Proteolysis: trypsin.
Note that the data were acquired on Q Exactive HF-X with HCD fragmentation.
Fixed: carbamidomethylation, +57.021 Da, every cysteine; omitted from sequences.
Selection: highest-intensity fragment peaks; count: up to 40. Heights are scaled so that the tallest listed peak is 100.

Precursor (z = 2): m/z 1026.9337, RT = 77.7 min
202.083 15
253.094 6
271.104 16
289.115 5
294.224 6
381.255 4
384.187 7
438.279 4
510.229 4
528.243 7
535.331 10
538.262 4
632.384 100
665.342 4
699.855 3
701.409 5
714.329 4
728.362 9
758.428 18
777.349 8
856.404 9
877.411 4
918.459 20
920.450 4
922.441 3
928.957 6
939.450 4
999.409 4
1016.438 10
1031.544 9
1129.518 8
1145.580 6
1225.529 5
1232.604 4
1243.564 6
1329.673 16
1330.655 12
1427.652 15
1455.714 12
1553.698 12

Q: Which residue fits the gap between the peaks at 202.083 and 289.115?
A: Gap 87.032: serine (S), residue mass 87.032.

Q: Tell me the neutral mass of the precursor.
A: The value is 2051.853 Da, the product of (m/z − 1.00728) and 2.

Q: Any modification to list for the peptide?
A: Yes. To be listed: phosphorylation on S6, phosphorylation on S13 and a heavy SILAC label on R19.

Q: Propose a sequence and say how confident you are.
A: NSSLGS(ph)PSNLCGS(ph)PPGSIR(+6)
How sure: very high
Also possible: none

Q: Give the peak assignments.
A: 202.083 = b2, 271.104 = b3-H2O, 289.115 = b3, 294.224 = y2, 381.255 = y3, 384.187 = b4-H2O, 438.279 = y4, 528.243 = b6-H3PO4, 535.331 = y5, 632.384 = y6, 665.342 = y13-H3PO4²⁺, 701.409 = y7-H3PO4, 714.329 = y13²⁺, 758.428 = y8-H3PO4, 777.349 = y15-H3PO4²⁺, 856.404 = y8, 877.411 = y17-H3PO4²⁺, 918.459 = y9-H3PO4, 939.450 = b10-H3PO4, 999.409 = y9-NH3, 1016.438 = y9, 1031.544 = y10-H3PO4, 1129.518 = y10, 1145.580 = y11-H3PO4, 1243.564 = y11, 1329.673 = y13-H3PO4, 1427.652 = y13, 1553.698 = y15-H3PO4

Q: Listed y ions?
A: y2, y3, y4, y5, y6, y8, y9, y10, y11 and y13.